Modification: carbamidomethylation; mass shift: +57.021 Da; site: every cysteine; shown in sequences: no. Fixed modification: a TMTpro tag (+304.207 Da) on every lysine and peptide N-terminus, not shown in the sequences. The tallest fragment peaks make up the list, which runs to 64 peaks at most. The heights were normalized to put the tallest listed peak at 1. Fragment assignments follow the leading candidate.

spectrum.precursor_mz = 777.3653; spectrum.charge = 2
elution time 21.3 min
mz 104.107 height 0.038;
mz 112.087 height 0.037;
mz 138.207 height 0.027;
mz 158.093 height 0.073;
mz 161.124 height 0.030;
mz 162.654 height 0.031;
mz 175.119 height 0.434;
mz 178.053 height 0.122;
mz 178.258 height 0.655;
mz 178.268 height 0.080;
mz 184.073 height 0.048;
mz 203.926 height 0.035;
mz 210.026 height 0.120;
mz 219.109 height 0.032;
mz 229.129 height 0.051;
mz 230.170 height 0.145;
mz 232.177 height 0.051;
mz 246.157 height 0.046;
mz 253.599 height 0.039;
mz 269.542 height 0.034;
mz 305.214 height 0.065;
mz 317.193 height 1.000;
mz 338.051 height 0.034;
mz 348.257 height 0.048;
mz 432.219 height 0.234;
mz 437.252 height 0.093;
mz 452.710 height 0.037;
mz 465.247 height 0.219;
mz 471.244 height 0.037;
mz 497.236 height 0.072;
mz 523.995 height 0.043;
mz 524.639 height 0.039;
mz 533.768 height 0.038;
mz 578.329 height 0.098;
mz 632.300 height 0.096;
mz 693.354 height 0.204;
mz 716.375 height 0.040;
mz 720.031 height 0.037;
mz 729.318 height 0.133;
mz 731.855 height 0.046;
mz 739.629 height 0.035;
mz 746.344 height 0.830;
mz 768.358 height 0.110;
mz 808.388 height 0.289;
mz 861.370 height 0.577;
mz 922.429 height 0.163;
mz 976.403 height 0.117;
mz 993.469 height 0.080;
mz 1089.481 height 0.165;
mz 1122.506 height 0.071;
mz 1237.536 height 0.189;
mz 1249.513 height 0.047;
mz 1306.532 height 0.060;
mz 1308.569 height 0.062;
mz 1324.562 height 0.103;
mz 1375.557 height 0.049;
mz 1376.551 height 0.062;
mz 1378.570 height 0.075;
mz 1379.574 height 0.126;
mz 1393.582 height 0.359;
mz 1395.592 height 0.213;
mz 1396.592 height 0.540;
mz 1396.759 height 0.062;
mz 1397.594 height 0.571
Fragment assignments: 175.12 (y1), 246.16 (y2), 317.19 (y3), 432.22 (y4), 632.30 (y6), 746.34 (y7), 861.37 (y8), 976.40 (y9), 1089.48 (y10), 465.25 (b1), 578.33 (b2), 693.35 (b3), 808.39 (b4), 922.43 (b5), 993.47 (b6), 1122.51 (b7), 1237.54 (b8), 1308.57 (b9), 158.09 (y1-NH3), 229.13 (y2-NH3), 729.32 (y7-NH3), 437.25 (a1), 768.36 (precursor-H2O^2), 112.09 (immonium R-NH3), 305.21 (cleaved tag)
Rank 1: CLDDNAEDAAR
Chance of being right: 99%
PTMs: only the fixed ones | Calculated mass: 1552.7112 Da | Explained intensity: 56% | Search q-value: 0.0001 | Protein match: Cytochrome c oxidase assembly factor 6 homolog (Coa6, Q8BGD8) | Position in protein: 22-32 | Species: Mus musculus | Precursor neutral mass: 1552.716 Da

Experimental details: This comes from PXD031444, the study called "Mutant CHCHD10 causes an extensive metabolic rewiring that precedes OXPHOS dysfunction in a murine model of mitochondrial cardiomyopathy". This one is from Mus musculus. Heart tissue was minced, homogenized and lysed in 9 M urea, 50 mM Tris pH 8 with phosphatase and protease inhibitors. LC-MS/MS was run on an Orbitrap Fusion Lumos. Digestion enzyme: trypsin. Which instrument and fragmentation? Orbitrap Fusion Lumos and HCD.